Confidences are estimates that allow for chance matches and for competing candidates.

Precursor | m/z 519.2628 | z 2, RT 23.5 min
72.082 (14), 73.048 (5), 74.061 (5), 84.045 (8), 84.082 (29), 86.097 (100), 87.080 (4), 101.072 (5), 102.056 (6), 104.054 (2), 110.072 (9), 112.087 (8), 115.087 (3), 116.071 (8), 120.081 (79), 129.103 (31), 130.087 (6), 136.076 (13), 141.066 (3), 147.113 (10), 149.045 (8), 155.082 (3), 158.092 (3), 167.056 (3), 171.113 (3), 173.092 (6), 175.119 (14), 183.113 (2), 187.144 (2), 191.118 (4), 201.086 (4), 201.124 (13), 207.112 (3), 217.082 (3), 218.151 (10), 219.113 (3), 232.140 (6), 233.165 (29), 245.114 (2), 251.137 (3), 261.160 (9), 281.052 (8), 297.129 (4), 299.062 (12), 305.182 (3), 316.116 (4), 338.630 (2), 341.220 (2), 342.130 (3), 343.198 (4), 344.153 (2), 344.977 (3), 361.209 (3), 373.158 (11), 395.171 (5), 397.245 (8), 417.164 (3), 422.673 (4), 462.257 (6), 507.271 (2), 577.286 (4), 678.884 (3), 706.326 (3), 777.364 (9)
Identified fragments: 147.113 [y1+ +K], 218.151 [y2+ +A], 361.209 [y3+ +E(me)], 462.257 [y4+ +T], 577.286 [y5+ +D], 706.326 [y6+ +E], 777.364 [y7+ +A], 261.160 [b2+ +LF], 129.103 [y1-H2O+], 130.087 [y1-NH3+], 201.124 [y2-NH3+], 343.198 [y3-H2O+], 233.165 [a2+], 173.092 [internal AE-CO], 191.118 [internal FA-CO], 201.086 [internal AE], 217.082 [internal DT], 219.113 [internal FA], 245.114 [internal TE(me)], 316.116 [internal AED], 417.164 [internal AEDT], 74.061 [imm T], 84.045 [imm E-H2O], 84.082 [imm K-NH3], 86.097 [imm L/I], 102.056 [imm E], 120.081 [imm F]
Potential peptides: {"LFAEDTE(me)AK": "90%"}
Elemental formula: C46H72N10O17 | Calculated mass: 1036.5077 Da | Explained intensity: 67%

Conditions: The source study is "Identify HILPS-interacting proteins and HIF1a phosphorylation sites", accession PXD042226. The sample was taken from Homo sapiens. Experimental condition: material: in vitro kinase reaction (recombinant GST-HIF1a); treatment: kinase: PLK1 T210D (active). The digestion used trypsin. Precursors were fragmented using HCD; instrument: Q Exactive.